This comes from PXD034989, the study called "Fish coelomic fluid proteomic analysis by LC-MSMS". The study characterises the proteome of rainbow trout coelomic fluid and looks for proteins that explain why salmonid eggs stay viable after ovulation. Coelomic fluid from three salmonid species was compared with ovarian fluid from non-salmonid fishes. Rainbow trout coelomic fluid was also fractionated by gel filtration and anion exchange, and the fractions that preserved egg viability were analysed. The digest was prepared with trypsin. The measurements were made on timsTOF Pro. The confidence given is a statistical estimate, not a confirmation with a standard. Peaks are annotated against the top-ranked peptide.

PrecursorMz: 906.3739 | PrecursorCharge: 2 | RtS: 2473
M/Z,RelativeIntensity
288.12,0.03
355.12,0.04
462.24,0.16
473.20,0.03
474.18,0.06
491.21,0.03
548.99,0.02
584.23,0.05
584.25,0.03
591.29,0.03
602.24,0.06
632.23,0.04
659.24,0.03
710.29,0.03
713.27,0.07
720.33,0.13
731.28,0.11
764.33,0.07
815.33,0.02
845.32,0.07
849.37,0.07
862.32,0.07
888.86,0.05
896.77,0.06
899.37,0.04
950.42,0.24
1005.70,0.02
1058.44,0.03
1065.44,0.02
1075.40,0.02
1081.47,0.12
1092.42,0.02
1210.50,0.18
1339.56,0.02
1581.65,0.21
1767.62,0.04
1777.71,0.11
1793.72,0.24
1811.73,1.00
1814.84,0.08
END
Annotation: y3 +WTR 462.24, y4 +E 591.29, y5 +E 720.33, y6 +E 849.37, y7 +T 950.42, y8 +M 1081.47, y9 +E 1210.50, y13 1581.65, b3 +TEG 288.12, b5 +AD 474.18, b6 +Q 602.24, b7 +E 731.28, b8 +M 862.32, b10 +TE 1092.42, b6-H2O 584.23, b7-H2O 713.27, precursor 1811.73
Candidate peptides: {"TEGADQEMTEEEWTR": "high, 99%"}
Modified residues: none; Calculated monoisotopic mass: 1810.7316 Da; Mass error: +0.9 ppm; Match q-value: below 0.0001; Residues the ladder does not order: T1-E2, A4-D5, W13-R15